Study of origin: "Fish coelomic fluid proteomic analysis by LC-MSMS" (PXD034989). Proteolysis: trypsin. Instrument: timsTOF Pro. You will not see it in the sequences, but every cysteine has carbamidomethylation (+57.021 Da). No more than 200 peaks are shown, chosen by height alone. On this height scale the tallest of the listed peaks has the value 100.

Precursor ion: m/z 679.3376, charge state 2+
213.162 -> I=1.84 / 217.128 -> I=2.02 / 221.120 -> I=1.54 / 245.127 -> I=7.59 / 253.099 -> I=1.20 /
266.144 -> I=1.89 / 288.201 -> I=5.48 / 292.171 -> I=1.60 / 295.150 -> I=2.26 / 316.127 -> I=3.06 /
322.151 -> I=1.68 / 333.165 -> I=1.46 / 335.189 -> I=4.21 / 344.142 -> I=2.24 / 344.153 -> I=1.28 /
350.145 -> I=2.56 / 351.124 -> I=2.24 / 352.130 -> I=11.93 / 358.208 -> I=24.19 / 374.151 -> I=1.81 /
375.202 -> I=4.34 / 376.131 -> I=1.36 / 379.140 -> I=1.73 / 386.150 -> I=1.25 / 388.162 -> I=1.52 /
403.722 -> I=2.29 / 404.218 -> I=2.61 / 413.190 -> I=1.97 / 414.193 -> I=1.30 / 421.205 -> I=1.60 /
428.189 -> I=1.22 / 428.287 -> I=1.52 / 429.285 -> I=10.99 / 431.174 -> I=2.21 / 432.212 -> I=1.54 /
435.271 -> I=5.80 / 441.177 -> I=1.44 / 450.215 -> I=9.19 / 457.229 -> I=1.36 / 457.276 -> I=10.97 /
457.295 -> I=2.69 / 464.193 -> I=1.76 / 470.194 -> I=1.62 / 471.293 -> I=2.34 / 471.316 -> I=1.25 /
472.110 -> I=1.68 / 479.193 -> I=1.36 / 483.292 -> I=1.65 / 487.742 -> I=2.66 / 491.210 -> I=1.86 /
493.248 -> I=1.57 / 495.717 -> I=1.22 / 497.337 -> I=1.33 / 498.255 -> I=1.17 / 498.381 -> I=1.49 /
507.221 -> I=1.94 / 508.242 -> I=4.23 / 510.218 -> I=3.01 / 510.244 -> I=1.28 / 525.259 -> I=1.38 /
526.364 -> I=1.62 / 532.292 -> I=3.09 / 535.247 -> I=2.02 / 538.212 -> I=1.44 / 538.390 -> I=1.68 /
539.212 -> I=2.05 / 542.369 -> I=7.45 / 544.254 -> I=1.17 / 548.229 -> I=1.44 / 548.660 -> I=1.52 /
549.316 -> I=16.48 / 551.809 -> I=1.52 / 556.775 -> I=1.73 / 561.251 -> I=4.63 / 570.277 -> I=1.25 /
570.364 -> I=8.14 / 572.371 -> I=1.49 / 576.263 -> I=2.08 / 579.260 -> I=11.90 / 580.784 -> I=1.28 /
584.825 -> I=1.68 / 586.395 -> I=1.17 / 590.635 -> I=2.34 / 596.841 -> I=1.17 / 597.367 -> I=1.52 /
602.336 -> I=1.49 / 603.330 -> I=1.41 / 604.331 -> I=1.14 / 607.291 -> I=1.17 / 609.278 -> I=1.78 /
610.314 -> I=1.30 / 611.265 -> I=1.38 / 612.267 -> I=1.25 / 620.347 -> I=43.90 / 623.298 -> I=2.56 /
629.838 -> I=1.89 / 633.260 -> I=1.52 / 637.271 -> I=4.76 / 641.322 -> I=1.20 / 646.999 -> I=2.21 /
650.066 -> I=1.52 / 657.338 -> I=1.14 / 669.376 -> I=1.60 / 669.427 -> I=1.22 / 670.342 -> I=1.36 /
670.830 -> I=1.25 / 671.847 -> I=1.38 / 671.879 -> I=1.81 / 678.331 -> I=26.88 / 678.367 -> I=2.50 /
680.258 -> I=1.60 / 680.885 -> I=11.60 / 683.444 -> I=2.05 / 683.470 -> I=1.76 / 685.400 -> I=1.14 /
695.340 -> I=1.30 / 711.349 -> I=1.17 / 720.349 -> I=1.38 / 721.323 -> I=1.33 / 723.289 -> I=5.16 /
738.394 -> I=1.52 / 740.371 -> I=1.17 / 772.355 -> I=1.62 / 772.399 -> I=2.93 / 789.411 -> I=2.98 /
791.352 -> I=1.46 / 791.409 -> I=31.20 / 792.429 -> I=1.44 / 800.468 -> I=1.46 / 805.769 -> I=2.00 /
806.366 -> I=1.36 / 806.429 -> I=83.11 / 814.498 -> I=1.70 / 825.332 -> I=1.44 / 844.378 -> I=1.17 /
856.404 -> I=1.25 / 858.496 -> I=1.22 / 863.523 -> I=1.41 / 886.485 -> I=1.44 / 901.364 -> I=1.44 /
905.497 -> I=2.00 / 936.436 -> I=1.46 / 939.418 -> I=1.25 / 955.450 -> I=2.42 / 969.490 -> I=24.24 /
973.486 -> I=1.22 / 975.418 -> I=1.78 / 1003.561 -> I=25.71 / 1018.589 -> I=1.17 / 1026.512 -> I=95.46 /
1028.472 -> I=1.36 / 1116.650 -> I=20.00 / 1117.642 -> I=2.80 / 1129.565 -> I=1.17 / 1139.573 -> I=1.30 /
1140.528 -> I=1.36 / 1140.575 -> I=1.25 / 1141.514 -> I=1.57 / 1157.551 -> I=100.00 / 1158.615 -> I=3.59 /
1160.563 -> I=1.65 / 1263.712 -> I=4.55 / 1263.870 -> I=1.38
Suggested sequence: TVMGYWANFIR
Match confidence: 0.99
Modifications: none
Chemical formula: C64H92N16O15S
Error: -3.1 ppm
Bond coverage: 8 of 10
Measured neutral mass: 1356.661 Da
Order not fixed by the main ion series: T1-V2, I10-R11
Peak identities: 288.20: y2; 352.13: internal MGY; 375.20: internal NFI; 403.72: y6++; 435.27: y3; 532.29: y4-NH3; 538.21: internal MGYW; 549.32: y4; 603.33: y5-NH3; 604.33: y5-NH3 M+1; 620.35: y5; 670.34: precursor-H2O++; 670.83: precursor-NH3++; 789.41: y6-NH3; 791.35: b7-H2O; 806.43: y6; 969.49: y7; 1026.51: y8; 1140.53: y9-NH3; 1157.55: y9